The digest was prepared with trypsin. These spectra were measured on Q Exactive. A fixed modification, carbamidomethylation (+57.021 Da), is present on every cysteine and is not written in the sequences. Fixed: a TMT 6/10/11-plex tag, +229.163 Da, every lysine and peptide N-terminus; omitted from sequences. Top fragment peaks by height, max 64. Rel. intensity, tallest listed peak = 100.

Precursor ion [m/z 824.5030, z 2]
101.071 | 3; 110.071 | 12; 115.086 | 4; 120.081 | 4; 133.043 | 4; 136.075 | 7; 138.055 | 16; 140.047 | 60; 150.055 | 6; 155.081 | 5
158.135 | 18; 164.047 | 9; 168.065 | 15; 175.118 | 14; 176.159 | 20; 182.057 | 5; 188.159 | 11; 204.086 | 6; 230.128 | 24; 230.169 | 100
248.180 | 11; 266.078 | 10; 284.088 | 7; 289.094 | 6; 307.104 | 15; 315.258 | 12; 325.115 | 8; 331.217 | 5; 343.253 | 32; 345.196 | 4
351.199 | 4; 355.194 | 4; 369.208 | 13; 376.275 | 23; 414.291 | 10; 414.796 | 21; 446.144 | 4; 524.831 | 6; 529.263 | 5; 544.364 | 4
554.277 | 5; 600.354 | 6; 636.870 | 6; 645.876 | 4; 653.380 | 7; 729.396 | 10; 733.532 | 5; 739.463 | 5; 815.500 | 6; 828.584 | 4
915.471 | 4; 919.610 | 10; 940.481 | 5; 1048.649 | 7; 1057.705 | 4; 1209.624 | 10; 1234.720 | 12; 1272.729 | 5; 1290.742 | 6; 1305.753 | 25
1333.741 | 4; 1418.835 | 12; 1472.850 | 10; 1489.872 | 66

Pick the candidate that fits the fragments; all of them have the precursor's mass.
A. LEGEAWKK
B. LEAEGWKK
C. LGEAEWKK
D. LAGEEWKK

Best fit: D
How many b and y ions match? 10 for A, 10 for B, 13 for C and 15 for D.

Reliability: 99%
Ions assigned: y1 = 376.275, y2 = 733.532, y3 = 919.610, y4 = 1048.649, y4(2+) = 524.831, y6 = 1234.720, y7 = 1305.753, y7(2+) = 653.380, b1 = 343.253, b2 = 414.291, b4 = 600.354, b5 = 729.396, b6 = 915.471, b7 = 1272.729, b7(2+) = 636.870, a1 = 315.258, prec-H2O(2+) = 815.500, tag ion = 230.169